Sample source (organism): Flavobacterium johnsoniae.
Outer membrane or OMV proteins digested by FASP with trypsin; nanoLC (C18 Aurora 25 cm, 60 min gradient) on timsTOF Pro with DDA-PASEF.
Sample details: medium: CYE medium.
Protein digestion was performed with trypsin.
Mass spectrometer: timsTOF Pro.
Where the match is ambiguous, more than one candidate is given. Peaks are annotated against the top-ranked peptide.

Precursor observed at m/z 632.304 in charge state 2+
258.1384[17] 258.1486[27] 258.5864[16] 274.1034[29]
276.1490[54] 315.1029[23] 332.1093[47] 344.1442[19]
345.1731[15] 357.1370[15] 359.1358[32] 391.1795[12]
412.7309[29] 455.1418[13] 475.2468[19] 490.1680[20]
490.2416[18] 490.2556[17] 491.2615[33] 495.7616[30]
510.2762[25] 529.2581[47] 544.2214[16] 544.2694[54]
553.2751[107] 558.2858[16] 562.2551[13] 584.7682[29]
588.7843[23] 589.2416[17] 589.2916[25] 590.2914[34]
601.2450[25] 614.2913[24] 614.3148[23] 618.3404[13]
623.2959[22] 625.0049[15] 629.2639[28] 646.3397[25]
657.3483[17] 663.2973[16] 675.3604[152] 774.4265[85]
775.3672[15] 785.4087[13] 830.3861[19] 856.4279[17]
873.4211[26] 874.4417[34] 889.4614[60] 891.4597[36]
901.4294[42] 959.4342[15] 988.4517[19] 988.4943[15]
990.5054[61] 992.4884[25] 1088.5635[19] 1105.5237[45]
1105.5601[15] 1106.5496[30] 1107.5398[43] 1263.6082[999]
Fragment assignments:
* 276.1490 = y2 +Q[Deamidated]K
* 391.1795 = y3 +D
* 490.2556 = y4 +V
* 618.3404 = y5 +K
* 675.3604 = y6 +G
* 774.4265 = y7 +V
* 889.4614 = y8 +D
* 990.5054 = y9 +T
* 495.7616 = y9++
* 1105.5237 = y10 +D
* 553.2751 = y10++
* 588.7843 = y11++ +A
* 274.1034 = b3 +SAD
* 490.1680 = b5 +TD
* 589.2416 = b6 +V
* 873.4211 = b9 +GKV
* 988.4517 = b10 +D
* 657.3483 = y6-H2O
* 544.2694 = y10-H2O++
* 357.1370 = b4-H2O
* 623.2959 = precursor-H2O++
* 332.1093 = int(DTD)
* 344.1442 = int(VDQ[Deamidated])
* 589.2916 = y11++ isotope
Likeliest peptide: SADTDVGKVDQ[Deamidated]K
Match confidence: confident
PTMs: deamidation on Q11
Formula: C51H86N14O23
Monoisotopic mass: 1262.5990 Da
Share of listed intensity explained: 34%
Bond coverage: 10 of 11
Protein match: Beta-barrel assembly machine subunit BamA (SAMN05444388_101222, A0A1M5G2H4)
Position in protein: 710-721
Stretches of unproven order: Q11-K12